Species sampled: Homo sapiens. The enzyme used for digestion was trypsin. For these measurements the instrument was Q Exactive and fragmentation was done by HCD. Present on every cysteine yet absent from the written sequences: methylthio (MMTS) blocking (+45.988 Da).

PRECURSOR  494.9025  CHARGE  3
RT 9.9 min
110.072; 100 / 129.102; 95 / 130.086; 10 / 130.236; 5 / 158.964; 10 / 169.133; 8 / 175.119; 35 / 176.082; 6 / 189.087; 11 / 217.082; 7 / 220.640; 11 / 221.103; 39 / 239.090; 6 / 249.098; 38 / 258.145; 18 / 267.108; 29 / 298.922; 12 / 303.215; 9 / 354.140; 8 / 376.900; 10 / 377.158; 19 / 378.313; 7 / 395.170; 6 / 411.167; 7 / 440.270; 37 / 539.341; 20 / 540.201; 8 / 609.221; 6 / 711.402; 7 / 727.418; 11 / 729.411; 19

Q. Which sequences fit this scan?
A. SQ[Deamidated]HGESESTVHKR 0.95

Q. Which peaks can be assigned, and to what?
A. 110.072 imm(H), 440.270 y3, 175.119 y1, 267.108 internal-Q[Deamidated]H, 539.341 y4, 727.418 y6, 189.087 a2, 220.640 y3^2, 303.215 y2, 540.201 b5, 354.140 b3, 217.082 b2, 411.167 b4, 609.221 b6-H2O

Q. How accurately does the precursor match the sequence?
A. We calculate m/z 494.9026, so the error is -0.1 ppm.

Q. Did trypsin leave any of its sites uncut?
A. Missed cleavage count: 1; located after K12.